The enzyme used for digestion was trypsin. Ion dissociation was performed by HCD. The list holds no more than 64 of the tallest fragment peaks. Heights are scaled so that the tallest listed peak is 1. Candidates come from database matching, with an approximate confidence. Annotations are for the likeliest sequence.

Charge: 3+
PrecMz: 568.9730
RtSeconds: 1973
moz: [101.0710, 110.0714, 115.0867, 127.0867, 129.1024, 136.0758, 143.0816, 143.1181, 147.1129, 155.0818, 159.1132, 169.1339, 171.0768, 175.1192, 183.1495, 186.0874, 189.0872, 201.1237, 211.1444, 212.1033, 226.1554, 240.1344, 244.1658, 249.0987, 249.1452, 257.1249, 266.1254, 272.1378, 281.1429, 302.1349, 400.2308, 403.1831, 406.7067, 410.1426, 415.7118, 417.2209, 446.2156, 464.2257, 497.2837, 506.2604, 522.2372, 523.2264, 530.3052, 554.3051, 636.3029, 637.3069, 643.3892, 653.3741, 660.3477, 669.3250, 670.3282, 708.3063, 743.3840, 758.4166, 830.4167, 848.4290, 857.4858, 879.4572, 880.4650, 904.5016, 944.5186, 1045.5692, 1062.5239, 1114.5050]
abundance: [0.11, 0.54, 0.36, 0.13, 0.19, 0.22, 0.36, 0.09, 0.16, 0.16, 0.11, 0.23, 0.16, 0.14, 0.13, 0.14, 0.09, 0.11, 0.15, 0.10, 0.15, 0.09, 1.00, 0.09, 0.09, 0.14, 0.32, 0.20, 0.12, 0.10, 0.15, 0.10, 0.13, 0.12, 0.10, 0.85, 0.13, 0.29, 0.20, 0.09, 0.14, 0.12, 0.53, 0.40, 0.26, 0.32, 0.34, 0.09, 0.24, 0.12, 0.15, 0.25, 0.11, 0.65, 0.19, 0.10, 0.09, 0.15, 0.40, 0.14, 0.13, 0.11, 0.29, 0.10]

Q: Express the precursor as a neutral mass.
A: The m/z less the proton mass (1.00728), all multiplied by 3, is 1703.897 Da.

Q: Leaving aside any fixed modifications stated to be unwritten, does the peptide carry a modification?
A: No, there is none to report.

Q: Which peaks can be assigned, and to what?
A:
175.1192,y1 +R
417.2209,y4 +GQG
530.3052,y5 +L
643.3892,y6 +L
758.4166,y7 +D
857.4858,y8 +V
944.5186,y9 +S
1045.5692,y10 +T
266.1254,b2 +HQ
464.2257,b4 +PT
281.1429,b5++ +P
660.3477,b6 +V
848.4290,b8 +TS
1062.5239,b10 +VD
249.0987,b2-NH3
446.2156,b4-H2O
272.1378,b5-H2O++
743.3840,b7-H2O
830.4167,b8-H2O
415.7118,b8-H2O++
171.0768,TS-H2O internal
186.0874,GQ internal
189.0872,TS internal
201.1237,VT internal
302.1349,SVD internal
403.1831,TSVD internal
101.0710,Imm-Q
110.0714,Imm-H

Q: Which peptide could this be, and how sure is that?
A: HQPTPVTSVDLLGQGR (99%)